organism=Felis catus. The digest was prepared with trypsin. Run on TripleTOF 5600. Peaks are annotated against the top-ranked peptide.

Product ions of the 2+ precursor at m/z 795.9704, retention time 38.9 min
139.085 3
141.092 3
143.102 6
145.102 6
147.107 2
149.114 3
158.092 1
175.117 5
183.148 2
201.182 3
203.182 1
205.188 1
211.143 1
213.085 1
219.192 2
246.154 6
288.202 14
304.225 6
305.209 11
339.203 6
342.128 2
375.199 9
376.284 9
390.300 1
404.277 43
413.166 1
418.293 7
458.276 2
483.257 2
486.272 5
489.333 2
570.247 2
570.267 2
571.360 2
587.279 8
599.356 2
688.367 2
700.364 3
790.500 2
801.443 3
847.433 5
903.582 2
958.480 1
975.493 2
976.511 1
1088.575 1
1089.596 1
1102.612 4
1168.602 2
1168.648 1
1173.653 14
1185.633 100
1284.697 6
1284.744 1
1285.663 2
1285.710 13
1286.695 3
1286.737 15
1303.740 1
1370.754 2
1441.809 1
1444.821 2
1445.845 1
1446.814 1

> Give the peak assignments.
y1-NH3: 158.092
y1: 175.117
y2: 288.202
a1: 390.300
b1: 418.293
y4-NH3: 483.257
b2: 489.333
y6: 688.367
b5: 790.500
y7: 801.443
b6: 903.582
y10: 1102.612
y11: 1173.653
b10-H2O: 1285.710
b10: 1303.740

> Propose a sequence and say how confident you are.
[iTRAQ8plex]-IASTILTSPDLR (prob. 99%)

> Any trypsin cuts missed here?
None were missed.

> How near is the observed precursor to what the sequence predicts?
-2.1 ppm, based on a calculated m/z of 795.9720.

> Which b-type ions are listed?
b1, b2, b5, b6 and b10.